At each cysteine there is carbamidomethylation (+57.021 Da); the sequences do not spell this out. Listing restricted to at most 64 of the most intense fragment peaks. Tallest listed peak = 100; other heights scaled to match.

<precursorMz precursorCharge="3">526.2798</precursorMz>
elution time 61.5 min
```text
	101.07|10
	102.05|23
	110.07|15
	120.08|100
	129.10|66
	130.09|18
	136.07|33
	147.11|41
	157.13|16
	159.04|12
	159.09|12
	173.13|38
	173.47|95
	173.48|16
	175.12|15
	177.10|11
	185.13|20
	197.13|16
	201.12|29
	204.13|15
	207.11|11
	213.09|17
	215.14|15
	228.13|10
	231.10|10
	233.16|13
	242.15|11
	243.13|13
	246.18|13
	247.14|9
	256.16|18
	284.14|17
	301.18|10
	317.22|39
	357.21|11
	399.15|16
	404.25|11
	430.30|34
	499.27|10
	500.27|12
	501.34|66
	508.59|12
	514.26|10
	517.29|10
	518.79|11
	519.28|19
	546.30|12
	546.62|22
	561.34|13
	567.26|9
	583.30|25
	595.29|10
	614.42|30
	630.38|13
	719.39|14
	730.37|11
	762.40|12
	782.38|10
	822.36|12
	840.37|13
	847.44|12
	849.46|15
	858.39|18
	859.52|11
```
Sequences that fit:
  KDPELFQTVSDGLK - 0.90
Modified residues: none | Elemental formula: C70H113N17O24 | Matched intensity: 28% | Backbone bonds with an ion: 5 of 13 | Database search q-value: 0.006 | Order taken from the database: K1-L5, T8-D11, G12-L13
Assignments:
m/z 147.11: y1 +K
m/z 317.22: y3 +GL
m/z 719.39: y7
m/z 847.44: y8 +Q
m/z 583.30: b5
m/z 730.37: b6 +F
m/z 129.10: y1-H2O
m/z 130.09: y1-NH3
m/z 101.07: immonium Q
m/z 102.05: immonium E
m/z 120.08: immonium F

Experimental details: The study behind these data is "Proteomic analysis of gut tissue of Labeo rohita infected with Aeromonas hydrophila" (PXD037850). The material is from Labeo rohita. Recorded for this sample: material: intestine tissue; treatment: vehicle (PBS injection); time: 48 hours post infection. Protease: trypsin. Instrument: Orbitrap Fusion, HCD.